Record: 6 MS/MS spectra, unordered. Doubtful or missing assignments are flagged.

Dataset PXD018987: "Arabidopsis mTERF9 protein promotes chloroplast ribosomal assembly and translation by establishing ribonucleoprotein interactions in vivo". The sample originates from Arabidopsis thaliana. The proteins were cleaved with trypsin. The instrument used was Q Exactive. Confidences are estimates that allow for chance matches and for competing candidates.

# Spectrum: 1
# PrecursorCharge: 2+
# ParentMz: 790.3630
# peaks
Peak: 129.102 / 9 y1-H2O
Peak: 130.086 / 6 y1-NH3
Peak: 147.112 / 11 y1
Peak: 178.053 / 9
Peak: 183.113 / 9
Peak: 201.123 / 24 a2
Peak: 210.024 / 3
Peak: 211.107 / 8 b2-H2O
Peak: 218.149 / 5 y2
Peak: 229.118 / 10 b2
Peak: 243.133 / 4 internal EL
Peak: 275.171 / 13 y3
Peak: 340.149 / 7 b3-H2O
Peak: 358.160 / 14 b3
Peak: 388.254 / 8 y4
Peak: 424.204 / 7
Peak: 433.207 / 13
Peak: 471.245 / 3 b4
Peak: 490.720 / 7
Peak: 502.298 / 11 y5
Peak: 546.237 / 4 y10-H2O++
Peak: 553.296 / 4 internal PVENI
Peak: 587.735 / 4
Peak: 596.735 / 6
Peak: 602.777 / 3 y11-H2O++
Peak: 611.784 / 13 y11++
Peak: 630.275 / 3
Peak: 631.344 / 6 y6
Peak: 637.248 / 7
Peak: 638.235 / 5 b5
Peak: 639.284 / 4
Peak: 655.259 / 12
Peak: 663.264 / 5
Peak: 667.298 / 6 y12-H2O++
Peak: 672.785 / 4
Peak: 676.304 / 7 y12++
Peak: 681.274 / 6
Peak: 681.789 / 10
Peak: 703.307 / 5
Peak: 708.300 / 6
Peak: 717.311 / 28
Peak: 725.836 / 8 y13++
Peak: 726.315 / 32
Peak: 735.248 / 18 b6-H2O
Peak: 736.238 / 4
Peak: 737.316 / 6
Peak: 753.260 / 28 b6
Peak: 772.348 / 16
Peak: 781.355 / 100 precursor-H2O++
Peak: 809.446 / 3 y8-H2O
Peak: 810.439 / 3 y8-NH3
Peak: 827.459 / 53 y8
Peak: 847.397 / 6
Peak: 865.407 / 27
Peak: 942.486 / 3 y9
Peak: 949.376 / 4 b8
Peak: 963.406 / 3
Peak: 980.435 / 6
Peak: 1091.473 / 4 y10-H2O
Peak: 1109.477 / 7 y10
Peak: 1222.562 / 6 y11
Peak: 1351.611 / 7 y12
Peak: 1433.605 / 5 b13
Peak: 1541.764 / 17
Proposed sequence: EVELEDPVENIGAK + a calcium ion in place of two protons (+37.947 Da) (site open) [90%]

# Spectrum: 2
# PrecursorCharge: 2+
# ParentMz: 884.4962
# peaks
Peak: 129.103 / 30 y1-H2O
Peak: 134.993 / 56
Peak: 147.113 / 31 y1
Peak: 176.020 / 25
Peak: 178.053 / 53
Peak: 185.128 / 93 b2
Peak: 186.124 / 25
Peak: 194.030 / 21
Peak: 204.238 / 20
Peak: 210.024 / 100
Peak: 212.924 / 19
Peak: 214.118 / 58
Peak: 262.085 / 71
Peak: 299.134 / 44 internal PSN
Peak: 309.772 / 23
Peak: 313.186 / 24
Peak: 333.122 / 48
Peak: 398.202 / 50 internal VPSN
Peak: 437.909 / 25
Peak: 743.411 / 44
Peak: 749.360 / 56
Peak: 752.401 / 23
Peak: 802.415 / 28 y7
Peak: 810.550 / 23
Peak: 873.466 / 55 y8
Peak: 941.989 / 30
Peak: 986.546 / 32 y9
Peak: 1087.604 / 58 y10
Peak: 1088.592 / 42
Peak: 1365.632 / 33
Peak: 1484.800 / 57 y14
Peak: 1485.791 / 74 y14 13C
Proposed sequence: IAVPSNVTIALEGQDLK [90%]
PTMs: none
Precursor mass error: +0.0 ppm

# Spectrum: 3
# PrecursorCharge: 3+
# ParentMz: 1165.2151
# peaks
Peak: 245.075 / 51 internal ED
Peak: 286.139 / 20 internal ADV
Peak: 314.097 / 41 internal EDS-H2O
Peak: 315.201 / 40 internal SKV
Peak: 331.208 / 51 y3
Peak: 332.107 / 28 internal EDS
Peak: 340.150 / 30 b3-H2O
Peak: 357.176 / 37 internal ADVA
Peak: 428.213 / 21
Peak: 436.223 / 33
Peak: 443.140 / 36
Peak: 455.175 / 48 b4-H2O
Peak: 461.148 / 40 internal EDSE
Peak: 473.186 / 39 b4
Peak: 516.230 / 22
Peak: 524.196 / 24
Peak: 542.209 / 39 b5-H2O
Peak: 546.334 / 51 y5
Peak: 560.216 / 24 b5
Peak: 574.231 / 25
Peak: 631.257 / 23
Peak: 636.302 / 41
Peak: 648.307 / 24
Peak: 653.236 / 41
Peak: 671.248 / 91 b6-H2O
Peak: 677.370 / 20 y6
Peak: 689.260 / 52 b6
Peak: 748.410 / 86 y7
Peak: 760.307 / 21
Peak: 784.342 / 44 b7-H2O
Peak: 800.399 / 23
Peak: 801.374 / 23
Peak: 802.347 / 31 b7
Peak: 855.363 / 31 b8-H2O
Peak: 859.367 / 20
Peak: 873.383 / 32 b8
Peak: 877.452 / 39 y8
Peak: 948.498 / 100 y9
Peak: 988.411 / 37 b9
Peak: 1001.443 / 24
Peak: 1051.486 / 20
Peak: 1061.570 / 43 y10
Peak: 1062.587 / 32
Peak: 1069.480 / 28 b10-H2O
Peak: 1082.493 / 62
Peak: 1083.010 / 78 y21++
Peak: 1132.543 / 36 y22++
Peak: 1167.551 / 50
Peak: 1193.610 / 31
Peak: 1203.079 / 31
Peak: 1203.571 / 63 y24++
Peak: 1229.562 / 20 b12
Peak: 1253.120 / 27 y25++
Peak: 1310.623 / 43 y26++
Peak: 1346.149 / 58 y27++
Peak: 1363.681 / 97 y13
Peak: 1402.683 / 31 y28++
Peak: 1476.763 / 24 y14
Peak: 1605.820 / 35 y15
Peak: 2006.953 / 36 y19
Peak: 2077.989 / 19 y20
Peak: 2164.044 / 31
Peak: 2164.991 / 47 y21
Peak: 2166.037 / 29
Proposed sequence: EVEDSELADVAAVSAGN(+0.98)NDEIGNMIAEAMSKVGR via the M+1 peak [55%] or EVEDSELADVAAVSAGNN(+0.98)DEIGNMIAEAMSKVGR via the M+1 peak [35%]
Organism: Arabidopsis thaliana

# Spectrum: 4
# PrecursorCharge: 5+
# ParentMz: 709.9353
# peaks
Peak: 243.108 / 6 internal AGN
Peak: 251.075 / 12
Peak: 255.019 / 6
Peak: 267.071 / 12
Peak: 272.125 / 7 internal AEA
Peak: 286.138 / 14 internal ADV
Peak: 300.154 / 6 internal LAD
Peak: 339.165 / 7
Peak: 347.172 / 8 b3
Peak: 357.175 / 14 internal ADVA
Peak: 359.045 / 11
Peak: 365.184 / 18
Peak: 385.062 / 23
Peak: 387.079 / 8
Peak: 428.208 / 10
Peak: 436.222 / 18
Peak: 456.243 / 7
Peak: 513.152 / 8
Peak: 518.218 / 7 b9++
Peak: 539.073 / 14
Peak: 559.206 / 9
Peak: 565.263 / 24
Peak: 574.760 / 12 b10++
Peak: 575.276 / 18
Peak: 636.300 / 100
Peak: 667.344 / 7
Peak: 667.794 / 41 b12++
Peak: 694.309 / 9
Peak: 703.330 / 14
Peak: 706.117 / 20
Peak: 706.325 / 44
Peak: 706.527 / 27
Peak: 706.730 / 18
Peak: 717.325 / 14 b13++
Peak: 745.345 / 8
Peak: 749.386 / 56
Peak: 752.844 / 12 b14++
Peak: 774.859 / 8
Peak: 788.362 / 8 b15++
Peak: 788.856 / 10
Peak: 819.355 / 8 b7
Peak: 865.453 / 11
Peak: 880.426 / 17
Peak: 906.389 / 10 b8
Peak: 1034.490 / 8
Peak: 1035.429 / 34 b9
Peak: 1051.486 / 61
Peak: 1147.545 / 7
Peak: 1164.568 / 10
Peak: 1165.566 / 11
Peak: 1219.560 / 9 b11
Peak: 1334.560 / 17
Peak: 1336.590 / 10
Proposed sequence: MSKEVEDSELADVAAVSAGNNYEVGNMIAEAMAK via the M+2 peak [85%]
PTMs: none

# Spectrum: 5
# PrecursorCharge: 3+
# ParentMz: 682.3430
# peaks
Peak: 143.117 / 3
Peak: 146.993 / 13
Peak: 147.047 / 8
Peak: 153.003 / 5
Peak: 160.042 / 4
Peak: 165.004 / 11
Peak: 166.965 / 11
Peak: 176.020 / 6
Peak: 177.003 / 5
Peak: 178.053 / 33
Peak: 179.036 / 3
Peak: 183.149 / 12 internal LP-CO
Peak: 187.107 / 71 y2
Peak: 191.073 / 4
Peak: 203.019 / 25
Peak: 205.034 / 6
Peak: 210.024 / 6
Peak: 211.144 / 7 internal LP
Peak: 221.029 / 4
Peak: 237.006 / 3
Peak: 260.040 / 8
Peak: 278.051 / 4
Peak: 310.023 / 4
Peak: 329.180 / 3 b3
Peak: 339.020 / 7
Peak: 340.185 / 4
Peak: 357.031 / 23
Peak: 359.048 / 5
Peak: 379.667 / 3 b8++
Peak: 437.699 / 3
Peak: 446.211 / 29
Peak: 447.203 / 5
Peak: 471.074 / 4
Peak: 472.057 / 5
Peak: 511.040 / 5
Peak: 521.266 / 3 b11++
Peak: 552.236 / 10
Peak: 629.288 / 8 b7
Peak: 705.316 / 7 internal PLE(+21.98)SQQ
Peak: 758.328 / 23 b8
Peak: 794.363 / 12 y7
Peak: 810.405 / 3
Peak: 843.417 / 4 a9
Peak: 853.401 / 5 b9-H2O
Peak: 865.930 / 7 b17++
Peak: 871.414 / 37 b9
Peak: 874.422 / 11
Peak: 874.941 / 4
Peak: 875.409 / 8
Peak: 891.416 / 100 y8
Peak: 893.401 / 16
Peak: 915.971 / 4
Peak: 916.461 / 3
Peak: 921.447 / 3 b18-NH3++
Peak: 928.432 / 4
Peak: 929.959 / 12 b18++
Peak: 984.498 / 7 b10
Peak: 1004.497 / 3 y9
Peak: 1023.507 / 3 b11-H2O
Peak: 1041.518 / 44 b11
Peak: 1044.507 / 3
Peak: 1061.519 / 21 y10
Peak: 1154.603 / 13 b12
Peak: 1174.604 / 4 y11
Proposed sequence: KAEAGGDELLGLPLESQQPA with a sodium ion in place of a proton (+21.982 Da) (unlocalised) [90%]

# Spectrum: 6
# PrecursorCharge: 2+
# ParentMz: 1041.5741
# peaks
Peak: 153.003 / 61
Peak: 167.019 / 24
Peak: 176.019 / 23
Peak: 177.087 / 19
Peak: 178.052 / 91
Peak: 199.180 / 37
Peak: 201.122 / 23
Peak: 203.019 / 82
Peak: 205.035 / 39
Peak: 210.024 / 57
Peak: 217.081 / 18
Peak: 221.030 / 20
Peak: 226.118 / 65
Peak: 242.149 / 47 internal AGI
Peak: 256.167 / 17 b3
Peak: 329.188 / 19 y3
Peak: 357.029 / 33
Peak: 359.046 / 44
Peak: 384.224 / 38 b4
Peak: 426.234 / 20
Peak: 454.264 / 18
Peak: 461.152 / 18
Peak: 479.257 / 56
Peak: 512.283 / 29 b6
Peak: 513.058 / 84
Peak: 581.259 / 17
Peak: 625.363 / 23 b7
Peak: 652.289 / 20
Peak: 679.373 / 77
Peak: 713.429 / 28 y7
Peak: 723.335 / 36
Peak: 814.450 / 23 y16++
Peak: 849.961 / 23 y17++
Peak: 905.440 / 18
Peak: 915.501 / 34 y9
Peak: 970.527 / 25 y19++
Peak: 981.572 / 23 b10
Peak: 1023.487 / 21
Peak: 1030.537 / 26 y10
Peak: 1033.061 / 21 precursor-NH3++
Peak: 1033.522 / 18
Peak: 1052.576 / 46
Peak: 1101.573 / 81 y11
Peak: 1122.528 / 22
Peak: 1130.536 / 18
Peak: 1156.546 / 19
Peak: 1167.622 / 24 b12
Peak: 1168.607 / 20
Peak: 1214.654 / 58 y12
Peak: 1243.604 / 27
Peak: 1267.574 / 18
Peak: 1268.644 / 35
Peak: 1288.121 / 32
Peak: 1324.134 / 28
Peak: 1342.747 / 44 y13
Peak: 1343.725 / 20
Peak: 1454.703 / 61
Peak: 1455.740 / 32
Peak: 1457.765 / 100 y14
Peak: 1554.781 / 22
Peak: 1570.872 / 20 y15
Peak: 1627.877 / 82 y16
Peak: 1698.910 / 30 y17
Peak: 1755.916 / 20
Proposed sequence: AALQAGIDKLADCVGLTLGPR [99%]
PTMs: none
Precursor mass error: +1.6 ppm